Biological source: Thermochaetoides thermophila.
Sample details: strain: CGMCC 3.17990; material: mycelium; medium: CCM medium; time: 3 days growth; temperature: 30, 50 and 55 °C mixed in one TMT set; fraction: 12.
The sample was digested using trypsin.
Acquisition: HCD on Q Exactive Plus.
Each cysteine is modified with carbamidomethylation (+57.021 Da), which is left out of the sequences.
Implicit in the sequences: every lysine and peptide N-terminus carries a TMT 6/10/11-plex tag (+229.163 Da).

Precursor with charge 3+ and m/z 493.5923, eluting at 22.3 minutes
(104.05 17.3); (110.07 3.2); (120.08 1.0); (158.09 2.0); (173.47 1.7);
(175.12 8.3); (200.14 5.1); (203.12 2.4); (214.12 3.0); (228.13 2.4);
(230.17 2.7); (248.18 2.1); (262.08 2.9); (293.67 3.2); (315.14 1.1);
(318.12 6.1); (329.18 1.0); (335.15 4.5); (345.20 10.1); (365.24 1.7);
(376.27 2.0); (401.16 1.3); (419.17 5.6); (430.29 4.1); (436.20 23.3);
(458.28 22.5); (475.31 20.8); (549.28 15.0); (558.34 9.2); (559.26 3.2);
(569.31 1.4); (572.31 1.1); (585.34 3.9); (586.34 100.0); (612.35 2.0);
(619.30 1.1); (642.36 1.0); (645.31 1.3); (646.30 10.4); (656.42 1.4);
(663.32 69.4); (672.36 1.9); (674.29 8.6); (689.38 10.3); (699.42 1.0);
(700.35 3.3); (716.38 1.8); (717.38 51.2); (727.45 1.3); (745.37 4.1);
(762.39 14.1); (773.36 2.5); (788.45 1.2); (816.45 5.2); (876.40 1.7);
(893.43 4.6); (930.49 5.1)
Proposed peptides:
- DLQMVNITCR, 99%
Formula: C58[13C]4H108N17[15N]O19S2 | Monoisotopic mass: 1477.7584 Da | Bonds covered: 9 of 9 | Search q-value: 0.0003 | Protein match: Prohibitin (CTHT_0057460, G0SCJ5) | Protein positions: 116-125 | Protein's organism: Chaetomium thermophilum | Measured neutral mass: 1477.755 Da | Residues whose order the peaks leave open: none
Fragment annotation: y1 +R 175.12, y2 +C 335.15, y3 +T 436.20, y4 +I 549.28, y5 +N 663.32, y6 +V 762.39, y7 +M 893.43, b1 +D 345.20, b2 +L 458.28, b3 +Q 586.34, b4 +M 717.38, b5 +V 816.45, b6 +N 930.49, y1-NH3 158.09, y2-NH3 318.12, y3-NH3 419.17, y5-H2O 645.31, y5-NH3 646.30, y6-NH3 745.37, y7-NH3 876.40, b3-NH3 569.31, b4-NH3 700.35, a2 430.29, a3 558.34, a4 689.38, a5 788.45, internal NI-CO 200.14, internal VN 214.12, internal NI 228.13, internal TC 262.08, internal NIT 329.18, immonium M 104.05, cleaved tag 230.17